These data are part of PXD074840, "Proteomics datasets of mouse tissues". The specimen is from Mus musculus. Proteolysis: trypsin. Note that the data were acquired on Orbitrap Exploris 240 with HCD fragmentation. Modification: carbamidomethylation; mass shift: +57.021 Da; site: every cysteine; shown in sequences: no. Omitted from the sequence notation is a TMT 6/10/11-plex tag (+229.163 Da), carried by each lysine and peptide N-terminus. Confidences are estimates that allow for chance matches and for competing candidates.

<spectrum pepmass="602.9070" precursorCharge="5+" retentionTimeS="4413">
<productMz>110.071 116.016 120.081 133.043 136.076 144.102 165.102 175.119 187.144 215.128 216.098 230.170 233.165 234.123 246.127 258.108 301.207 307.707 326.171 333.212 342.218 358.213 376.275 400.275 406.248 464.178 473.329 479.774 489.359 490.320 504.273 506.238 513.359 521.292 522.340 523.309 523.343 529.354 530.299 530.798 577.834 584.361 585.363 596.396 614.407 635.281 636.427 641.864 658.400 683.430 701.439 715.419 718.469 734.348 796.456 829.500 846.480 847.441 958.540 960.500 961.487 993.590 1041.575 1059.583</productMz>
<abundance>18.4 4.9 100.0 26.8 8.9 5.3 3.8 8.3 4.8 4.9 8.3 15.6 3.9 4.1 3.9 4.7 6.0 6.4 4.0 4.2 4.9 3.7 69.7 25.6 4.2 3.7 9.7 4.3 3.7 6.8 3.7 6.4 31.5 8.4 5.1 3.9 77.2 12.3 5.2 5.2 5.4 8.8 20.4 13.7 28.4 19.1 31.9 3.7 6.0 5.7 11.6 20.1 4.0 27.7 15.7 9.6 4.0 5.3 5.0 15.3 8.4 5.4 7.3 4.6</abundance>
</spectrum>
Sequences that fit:
* AVLTSQETLFGGSDCTGNFCLFK | 99%
Share of listed intensity explained: 60%
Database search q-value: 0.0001
Organism: Mus musculus
Fragment ions:
- 120.081: imm F
- 133.043: imm C(cam)
- 216.098: int(SQ)
- 230.170: tag ion
- 258.108: int(QE)
- 301.207: b1
- 376.275: y1
- 400.275: b2
- 513.359: b3
- 523.343: y2
- 596.396: b4-H2O
- 614.407: b4
- 636.427: y3
- 683.430: b5-H2O
- 701.439: b5
- 796.456: y4
- 829.500: b6
- 958.540: b7
- 1041.575: b8-H2O
- 1059.583: b8